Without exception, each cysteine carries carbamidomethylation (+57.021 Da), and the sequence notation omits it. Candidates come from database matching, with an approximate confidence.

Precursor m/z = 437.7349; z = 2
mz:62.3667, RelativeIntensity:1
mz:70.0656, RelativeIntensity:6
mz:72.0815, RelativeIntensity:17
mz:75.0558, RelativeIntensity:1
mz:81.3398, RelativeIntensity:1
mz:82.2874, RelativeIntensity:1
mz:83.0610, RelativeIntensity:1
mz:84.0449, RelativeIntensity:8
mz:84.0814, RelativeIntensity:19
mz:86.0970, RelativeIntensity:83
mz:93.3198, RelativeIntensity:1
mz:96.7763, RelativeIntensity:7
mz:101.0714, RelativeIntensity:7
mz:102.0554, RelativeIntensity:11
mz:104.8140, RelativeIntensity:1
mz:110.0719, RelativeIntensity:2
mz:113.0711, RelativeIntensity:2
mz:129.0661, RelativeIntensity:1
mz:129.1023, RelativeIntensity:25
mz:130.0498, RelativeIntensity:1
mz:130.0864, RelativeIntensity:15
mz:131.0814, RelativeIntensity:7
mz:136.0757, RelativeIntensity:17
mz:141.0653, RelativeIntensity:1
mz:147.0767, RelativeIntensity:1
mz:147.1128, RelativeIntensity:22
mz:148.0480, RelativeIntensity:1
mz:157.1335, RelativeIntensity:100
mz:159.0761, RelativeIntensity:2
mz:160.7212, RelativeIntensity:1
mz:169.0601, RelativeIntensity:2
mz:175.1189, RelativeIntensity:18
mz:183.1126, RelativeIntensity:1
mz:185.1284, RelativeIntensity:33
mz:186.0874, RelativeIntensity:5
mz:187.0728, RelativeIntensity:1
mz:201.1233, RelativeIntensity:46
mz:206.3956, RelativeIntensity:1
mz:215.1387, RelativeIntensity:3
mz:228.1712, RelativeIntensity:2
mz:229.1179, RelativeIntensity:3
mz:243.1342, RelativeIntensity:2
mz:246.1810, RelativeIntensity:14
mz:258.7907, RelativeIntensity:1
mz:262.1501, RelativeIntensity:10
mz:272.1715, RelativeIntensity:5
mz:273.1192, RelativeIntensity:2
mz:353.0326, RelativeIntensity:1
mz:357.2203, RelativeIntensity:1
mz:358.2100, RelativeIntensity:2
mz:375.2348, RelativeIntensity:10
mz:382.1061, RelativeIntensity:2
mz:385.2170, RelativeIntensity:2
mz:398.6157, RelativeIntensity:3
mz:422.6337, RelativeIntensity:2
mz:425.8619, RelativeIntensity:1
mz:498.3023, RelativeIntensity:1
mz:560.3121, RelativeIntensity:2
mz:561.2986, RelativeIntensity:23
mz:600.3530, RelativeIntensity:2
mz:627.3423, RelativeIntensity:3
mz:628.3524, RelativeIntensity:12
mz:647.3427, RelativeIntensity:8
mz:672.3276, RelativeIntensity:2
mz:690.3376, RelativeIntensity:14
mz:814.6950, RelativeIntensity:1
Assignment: ALEGELSR
Match confidence: near certain, 98%
Modified residues: none | Calculated mass: 873.4556 Da | Share of listed intensity explained: 61% | Cleavages seen: 5 of 7 | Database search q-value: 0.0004 | Source protein: Flagellar M-ring protein (fliF, P25798) | Protein positions: 132-139 | Precursor neutral mass: 873.455 Da
Labelled peaks:
- 157.1335: a2
- 86.0970: Imm-L/I
- 201.1233: internal-LS
- 185.1284: b2
- 561.2986: y5
- 175.1189: y1
- 690.3376: y6
- 102.0554: Imm-E
- 375.2348: y3
- 262.1501: y2
- 84.0449: Imm-E-H2O
- 215.1387: internal-LE-CO
- 672.3276: y6-H2O
- 243.1342: internal-LE
- 169.0601: internal-EG-H2O
- 159.0761: internal-EG-CO
- 358.2100: y3-NH3
- 187.0728: internal-EG
- 183.1126: internal-LS-H2O
- 357.2203: y3-H2O

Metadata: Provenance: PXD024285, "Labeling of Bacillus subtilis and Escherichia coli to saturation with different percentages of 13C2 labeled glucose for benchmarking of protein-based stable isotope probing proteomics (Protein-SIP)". The study covers Escherichia coli and Bacillus subtilis subsp. subtilis 6051-HGW. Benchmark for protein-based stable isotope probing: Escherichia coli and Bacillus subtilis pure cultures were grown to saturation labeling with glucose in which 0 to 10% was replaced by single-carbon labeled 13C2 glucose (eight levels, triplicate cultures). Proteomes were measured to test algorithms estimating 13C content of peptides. Conditions of this sample: strain: K12; material: cells; medium: M9 minimal medium with glucose; treatment: glucose-2-13C labeling; dose: 0% 13C2 glucose (natural abundance). The protein sample was treated with trypsin for digestion. MS instrument: Q Exactive Plus | fragmentation: HCD.